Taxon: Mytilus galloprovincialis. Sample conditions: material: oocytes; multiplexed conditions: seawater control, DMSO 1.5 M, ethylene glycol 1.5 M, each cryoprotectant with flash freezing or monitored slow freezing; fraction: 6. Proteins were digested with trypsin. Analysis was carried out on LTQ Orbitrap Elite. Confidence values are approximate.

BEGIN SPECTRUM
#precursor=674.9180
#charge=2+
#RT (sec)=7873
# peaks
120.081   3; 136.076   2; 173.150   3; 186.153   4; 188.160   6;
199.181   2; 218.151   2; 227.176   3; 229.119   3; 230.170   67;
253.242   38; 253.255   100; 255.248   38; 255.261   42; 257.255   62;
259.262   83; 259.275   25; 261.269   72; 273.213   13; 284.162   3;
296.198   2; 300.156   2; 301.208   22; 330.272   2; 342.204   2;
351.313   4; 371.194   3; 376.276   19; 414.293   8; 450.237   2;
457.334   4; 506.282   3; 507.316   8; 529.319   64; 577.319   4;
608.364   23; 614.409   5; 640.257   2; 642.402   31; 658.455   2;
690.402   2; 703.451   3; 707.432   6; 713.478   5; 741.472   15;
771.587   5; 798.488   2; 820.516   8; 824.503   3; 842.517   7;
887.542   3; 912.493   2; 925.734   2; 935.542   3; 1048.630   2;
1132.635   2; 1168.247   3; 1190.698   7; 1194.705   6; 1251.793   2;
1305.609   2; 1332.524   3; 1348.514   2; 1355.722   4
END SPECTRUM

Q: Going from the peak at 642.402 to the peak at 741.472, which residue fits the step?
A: The two peaks differ by 99.070; this matches valine (V), residue mass 99.068.

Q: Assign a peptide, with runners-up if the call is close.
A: (tmt)-ALDLVTMK(tmt)
Match confidence: almost certain, 99%

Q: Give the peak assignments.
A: 376.276 -> y1; 507.316 -> y2; 608.364 -> y3; 707.432 -> y4; 820.516 -> y5; 935.542 -> y6; 1048.630 -> y7; 301.208 -> b1; 414.293 -> b2; 529.319 -> b3; 642.402 -> b4; 741.472 -> b5; 842.517 -> b6; 690.402 -> y4-NH3; 824.503 -> b6-H2O; 273.213 -> a1; 614.409 -> a4; 713.478 -> a5; 342.204 -> internal-LDL; 230.170 -> intact tag

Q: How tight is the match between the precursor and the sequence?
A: With a calculated m/z of 674.9174, the error comes to +1.0 ppm.